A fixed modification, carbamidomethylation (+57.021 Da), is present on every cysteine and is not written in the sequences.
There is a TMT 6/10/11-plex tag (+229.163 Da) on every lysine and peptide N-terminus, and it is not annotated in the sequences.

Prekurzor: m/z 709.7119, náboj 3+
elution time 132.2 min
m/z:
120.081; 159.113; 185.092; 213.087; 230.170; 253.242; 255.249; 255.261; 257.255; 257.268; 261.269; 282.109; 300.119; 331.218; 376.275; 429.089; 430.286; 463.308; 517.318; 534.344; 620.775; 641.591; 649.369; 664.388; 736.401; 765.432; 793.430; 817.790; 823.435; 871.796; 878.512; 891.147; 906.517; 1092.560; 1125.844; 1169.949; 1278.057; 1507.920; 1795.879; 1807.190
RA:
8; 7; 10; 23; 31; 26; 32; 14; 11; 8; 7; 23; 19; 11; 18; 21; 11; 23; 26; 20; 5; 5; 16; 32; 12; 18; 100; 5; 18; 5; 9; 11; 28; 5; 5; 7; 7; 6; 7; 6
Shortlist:
#1 TVSFELPDSVSSDASK, 99%
Chemical formula: C87[13C]8H153N19[15N]2O33; Precursor mass error: -0.5 ppm; Order not shown by the fragments: P7-V10
Explained peaks: 793.430: b5+, 664.388: b4+, 230.170: tag ion, 906.517: b6+, 517.318: b3+, 213.087: PD internal, 282.109: PDS-H2O internal, 463.308: y2+, 534.344: y3+, 300.119: PDS internal, 765.432: a5+, 376.275: y1+, 823.435: y6+, 649.369: y4+, 736.401: y5+, 430.286: b2+, 331.218: b1+, 185.092: PD-CO internal, 878.512: a6+, 120.081: F immonium

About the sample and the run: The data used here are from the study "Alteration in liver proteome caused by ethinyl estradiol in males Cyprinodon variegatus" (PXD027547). Sample organism: Cyprinodon variegatus. Sample details: run type: fraction series; material: liver; sex: male; TMT mix: 5 ethinyl estradiol 100 ng/L pools and 5 solvent control (DMSO) pools; time: 7 days exposure. Digested with trypsin. Instrument for these spectra: LTQ Orbitrap Elite.